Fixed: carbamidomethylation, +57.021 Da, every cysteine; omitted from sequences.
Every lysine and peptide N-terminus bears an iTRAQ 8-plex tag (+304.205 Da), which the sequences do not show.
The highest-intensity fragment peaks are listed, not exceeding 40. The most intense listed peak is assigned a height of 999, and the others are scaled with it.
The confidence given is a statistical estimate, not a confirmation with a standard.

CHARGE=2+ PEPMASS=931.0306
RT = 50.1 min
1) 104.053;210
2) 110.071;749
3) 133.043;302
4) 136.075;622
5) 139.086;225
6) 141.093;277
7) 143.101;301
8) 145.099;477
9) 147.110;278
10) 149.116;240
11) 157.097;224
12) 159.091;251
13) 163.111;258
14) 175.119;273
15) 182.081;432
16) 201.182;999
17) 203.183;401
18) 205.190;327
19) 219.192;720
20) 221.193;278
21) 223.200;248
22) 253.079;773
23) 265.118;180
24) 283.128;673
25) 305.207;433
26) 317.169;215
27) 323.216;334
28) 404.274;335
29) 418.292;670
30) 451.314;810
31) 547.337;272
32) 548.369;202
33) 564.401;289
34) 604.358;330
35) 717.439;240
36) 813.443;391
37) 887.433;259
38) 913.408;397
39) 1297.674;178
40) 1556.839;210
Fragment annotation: 451.314 = y1, 418.292 = b1, 604.358 = b3, 564.401 = y2, 547.337 = b2, 717.439 = b4, 1297.674 = b10
Candidate: LEGIFSGSSDIK
Certainty: 99%
PTMs: only the fixed ones
Molecular formula: C69[13C]14H137N19[15N]2O26
Intensity explained: 18%
Bond coverage: 6 of 11
Taxon: Penaeus vannamei
Precursor neutral mass: 1860.047 Da
Termini: one end was not made by the enzyme
Order taken from the database: F5-D10

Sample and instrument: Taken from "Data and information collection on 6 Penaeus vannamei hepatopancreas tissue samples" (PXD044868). Organism: Penaeus vannamei. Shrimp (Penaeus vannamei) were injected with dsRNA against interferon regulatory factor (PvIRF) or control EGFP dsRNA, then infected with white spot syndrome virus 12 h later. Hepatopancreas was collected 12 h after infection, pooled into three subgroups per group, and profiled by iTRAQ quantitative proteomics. Conditions of this sample: material: hepatopancreas; treatment: white spot syndrome virus infection; time: 12 h post infection. Peptides were produced with trypsin as the protease. The instrument in this experiment was Q Exactive HF.